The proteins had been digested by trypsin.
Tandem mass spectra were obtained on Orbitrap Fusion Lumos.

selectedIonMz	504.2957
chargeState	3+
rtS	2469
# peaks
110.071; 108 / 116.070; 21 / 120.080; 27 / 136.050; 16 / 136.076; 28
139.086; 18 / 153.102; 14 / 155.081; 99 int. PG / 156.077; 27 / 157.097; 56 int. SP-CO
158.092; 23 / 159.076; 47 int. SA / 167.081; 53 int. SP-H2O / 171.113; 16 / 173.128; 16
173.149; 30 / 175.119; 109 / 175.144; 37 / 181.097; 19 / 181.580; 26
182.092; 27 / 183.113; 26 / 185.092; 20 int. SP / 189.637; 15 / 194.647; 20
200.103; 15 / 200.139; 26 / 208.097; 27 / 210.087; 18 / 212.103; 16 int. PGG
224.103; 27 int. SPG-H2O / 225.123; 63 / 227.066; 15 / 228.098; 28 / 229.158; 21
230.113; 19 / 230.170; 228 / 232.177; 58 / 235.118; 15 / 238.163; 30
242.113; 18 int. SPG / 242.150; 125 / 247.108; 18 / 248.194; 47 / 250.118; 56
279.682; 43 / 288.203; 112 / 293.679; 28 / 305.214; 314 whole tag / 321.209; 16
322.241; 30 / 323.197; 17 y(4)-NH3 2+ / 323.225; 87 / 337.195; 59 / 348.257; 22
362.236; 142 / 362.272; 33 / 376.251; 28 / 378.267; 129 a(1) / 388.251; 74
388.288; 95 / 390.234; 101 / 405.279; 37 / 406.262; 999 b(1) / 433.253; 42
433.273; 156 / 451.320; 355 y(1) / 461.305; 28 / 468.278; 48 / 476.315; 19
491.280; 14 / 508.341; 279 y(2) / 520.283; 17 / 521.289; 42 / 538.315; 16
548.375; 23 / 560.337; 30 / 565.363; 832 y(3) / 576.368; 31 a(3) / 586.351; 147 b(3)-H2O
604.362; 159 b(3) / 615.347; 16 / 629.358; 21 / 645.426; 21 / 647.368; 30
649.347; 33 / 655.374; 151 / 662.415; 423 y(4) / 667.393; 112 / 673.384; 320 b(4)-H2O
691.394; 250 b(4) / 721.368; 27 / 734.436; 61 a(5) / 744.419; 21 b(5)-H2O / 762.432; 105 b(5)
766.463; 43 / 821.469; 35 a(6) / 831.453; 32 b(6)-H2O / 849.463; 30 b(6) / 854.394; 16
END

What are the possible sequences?
(+304.21)-TPTSASPGGK(+304.21)
Probability correct: 0.99
Other possibilities: none close

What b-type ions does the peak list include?
b1, b3, b4, b5 and b6.

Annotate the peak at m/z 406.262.
The peak at m/z 406.262 is assigned to b(1), which represents the first residue (T), charge 1+.

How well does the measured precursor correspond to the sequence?
Theoretical m/z = 504.2955, thus error = +0.3 ppm.